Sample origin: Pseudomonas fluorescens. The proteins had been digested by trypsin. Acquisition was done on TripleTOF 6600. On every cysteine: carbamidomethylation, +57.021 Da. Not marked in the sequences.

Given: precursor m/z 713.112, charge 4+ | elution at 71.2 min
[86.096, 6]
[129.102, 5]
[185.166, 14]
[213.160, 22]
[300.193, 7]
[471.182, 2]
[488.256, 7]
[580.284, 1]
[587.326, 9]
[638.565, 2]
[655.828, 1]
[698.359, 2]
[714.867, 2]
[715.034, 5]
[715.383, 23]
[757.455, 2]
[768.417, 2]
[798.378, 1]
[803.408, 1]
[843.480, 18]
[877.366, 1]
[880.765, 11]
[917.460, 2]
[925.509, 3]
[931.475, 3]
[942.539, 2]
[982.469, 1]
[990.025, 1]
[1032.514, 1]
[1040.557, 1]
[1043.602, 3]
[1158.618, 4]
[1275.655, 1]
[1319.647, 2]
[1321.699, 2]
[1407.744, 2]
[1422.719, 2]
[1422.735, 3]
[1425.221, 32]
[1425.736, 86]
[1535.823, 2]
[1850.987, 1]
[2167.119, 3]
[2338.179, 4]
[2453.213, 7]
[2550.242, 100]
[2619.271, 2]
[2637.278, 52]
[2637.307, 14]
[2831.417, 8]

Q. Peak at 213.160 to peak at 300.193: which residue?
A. The residue matching the gap of 87.033 is serine (S), residue mass 87.032.

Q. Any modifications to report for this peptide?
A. No reportable modification.

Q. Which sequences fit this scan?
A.
  VLSPDGNSTEGEKITYDTVKQVANAGR 0.99

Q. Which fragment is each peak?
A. 488.256 [y5], 587.326 [y6], 715.383 [y7], 843.480 [y8], 942.539 [y9], 1043.602 [y10], 1158.618 [y11], 1321.699 [y12], 1422.735 [y13], 1535.823 [y14], 768.417 [y14^2+], 925.509 [y17^2+], 990.025 [y18^2+], 1040.557 [y19^2+], 2167.119 [y20], 2338.179 [y22], 2453.213 [y23], 2550.242 [y24], 2637.278 [y25], 917.460 [y26^3+], 213.160 [b2], 300.193 [b3], 698.359 [y7-17], 2619.271 [y25-18], 185.166 [a2], 1425.221 [precursor^2+], 471.182 [PDGNS internal], 86.096 [Imm-L/I]

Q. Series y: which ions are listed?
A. y5, y6, y7, y8, y9, y10, y11, y12, y13, y14, y17, y18, y19, y20, y22, y23, y24, y25 and y26.

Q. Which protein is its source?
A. Lipopolysaccharide export system protein LptA (lptA, A0A5E6S5N8), residues 127 to 153.

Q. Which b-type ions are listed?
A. b2 and b3.

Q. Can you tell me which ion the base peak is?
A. The ion at m/z 2550.242 is y24, corresponding to the last 24 residues (PDGNSTEGEKITYDTVKQVANAGR), charge 1+.